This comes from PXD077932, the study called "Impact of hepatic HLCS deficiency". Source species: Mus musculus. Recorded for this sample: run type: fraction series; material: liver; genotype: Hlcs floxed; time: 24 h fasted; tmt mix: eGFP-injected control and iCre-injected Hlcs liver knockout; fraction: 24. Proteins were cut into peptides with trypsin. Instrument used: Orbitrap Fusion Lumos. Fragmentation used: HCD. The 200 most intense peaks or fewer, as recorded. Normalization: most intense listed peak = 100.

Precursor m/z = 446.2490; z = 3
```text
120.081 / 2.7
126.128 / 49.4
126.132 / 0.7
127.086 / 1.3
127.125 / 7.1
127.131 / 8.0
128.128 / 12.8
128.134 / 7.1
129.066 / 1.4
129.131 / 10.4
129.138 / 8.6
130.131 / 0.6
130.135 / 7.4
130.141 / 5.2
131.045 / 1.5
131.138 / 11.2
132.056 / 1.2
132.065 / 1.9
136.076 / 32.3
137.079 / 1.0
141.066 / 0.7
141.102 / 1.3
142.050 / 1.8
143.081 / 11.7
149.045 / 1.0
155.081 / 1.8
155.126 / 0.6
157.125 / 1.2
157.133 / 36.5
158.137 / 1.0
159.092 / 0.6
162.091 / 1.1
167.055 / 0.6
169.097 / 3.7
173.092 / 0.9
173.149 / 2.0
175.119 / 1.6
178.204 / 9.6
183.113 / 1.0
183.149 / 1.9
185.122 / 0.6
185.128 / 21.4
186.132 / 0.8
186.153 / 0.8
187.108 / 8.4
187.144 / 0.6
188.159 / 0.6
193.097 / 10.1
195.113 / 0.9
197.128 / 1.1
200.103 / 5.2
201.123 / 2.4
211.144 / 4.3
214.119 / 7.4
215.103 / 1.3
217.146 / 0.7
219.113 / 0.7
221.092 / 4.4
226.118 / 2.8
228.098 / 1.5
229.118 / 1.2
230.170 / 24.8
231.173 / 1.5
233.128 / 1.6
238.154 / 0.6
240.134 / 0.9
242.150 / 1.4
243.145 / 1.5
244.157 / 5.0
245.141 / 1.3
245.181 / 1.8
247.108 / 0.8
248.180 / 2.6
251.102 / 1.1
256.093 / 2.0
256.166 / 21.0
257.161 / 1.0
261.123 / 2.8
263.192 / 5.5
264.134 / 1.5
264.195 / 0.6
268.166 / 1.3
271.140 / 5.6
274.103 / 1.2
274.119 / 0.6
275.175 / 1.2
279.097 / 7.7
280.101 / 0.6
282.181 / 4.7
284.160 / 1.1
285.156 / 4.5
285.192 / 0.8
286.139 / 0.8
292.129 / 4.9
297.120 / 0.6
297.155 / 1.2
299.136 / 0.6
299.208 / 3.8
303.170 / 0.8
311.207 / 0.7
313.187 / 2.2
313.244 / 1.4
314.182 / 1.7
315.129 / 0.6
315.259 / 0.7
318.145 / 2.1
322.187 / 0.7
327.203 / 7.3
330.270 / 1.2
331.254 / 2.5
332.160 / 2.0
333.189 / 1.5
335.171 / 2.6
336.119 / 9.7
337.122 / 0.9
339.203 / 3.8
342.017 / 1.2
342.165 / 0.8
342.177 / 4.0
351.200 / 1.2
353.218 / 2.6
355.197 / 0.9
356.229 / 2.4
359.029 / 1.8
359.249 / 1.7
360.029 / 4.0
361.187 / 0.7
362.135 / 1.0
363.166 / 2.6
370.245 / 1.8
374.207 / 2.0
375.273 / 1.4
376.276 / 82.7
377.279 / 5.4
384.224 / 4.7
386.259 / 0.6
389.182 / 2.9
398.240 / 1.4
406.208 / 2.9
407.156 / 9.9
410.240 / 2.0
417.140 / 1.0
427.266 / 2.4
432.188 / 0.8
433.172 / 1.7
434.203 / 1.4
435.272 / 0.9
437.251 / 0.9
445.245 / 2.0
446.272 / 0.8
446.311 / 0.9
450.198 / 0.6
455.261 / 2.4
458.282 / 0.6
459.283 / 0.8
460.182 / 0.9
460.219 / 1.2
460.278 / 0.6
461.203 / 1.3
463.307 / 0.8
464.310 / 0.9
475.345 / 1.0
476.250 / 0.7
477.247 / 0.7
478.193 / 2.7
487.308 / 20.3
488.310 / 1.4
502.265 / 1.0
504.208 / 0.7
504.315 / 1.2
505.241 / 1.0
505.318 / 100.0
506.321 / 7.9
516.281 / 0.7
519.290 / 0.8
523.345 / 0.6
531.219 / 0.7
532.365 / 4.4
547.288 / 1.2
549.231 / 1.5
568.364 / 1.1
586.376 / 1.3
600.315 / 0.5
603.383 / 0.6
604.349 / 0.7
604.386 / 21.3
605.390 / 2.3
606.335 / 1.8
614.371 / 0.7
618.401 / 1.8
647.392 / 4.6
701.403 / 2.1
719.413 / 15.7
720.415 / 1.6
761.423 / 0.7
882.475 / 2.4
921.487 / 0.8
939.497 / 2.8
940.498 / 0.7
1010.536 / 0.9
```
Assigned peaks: [(376.28, "y1"), (505.32, "y2"), (604.39, "y3"), (719.41, "y4"), (882.48, "y5"), (939.50, "y6"), (1010.54, "y7"), (185.13, "b2"), (256.17, "b3"), (327.20, "b4"), (398.24, "b5"), (455.26, "b6"), (359.25, "y1-NH3"), (487.31, "y2-H2O"), (244.16, "y2-H2O++"), (586.38, "y3-H2O"), (701.40, "y4-H2O"), (921.49, "y6-H2O"), (238.15, "b3-H2O"), (437.25, "b6-H2O"), (600.32, "b7-H2O"), (157.13, "a2"), (299.21, "a4"), (370.25, "a5"), (427.27, "a6"), (129.07, "int AG"), (143.08, "int AA"), (187.11, "int DV-CO"), (193.10, "int GY-CO"), (200.10, "int AAG"), (201.12, "int VE-CO"), (214.12, "int AAA"), (215.10, "int DV"), (221.09, "int GY"), (229.12, "int VE"), (251.10, "int YD-CO"), (271.14, "int AAAG"), (279.10, "int YD"), (292.13, "int AGY"), (336.12, "int GYD"), (363.17, "int AAGY"), (407.16, "int AGYD"), (136.08, "Y immonium"), (230.17, "cleaved tag"), (126.13, "reporter"), (126.13, "reporter"), (127.13, "reporter"), (127.13, "reporter"), (128.13, "reporter"), (128.13, "reporter"), (129.13, "reporter"), (129.14, "reporter"), (130.13, "reporter"), (130.14, "reporter"), (130.14, "reporter"), (131.14, "reporter"), (137.08, "Y immonium isotope"), (158.14, "a2 isotope"), (186.13, "b2 isotope"), (231.17, "cleaved tag isotope"), (280.10, "int YD isotope"), (337.12, "int GYD isotope"), (377.28, "y1 isotope"), (488.31, "y2-H2O isotope"), (506.32, "y2 isotope"), (605.39, "y3 isotope"), (720.42, "y4 isotope"), (940.50, "y6 isotope")]
Possible peptides:
1) ALAAAGYDVEK(tmt) - 0.99
Modifications: a TMT 6/10/11-plex tag on K11
Theoretical neutral mass: 1335.7237 Da
Intensity explained: 76%
Backbone bonds with an ion: 9 of 10
Neutral mass: 1335.725 Da
Order not fixed by the main ion series: A1-L2